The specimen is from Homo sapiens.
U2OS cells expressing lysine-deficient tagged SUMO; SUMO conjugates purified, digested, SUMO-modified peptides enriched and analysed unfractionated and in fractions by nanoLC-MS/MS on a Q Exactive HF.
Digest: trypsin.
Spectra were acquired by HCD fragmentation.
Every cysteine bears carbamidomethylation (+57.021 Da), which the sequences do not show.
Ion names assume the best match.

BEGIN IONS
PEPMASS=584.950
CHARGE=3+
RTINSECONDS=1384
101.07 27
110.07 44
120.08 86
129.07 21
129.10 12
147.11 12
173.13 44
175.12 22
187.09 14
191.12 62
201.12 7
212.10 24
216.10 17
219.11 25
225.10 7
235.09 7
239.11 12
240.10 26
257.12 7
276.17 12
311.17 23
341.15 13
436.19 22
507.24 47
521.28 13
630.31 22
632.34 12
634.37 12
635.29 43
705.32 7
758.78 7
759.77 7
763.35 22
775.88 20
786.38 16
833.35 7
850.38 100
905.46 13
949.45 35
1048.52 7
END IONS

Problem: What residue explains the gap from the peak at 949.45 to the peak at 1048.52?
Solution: A gap of 99.07 fits valine (V), residue mass 99.07.

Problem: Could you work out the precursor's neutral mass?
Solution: By the relation M = (m/z − 1.00728) × 3, M is 1751.828 Da.

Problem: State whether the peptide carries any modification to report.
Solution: No, nothing to report.

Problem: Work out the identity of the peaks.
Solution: y(1) +R at 175.12 | y(2) +T at 276.17 | y(3) +C at 436.19 | y(4) +A at 507.24 | y(5) +Q at 635.29 | y(6) +Q at 763.35 | y(7) +S at 850.38 | y(8) +V at 949.45 | y(9) +V at 1048.52 | y(11)++ +PN at 630.31 | b(2) +AF at 219.11 | b(7) at 705.32 | y(7)-NH3 at 833.35 | b(8)-H2O at 786.38 | a(2) at 191.12 | internal PN at 212.10 | internal SQ at 216.10 | internal QQ at 257.12 | internal PNV at 311.17 | imm(Q) at 101.07 | imm(F) at 120.08

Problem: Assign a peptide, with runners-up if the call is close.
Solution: AFSSTPNVVSQQACTR
Certainty: 99%

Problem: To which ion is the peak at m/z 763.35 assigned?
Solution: That's y(6) at m/z 763.35, in other words the last 6 residues (QQACTR), charge 1+.

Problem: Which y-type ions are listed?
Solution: y1, y2, y3, y4, y5, y6, y7, y8, y9 and y11.

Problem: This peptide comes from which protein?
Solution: Zinc finger protein 778 (ZNF778, Q96MU6), residues 178 to 193.

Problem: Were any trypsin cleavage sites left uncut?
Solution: None present.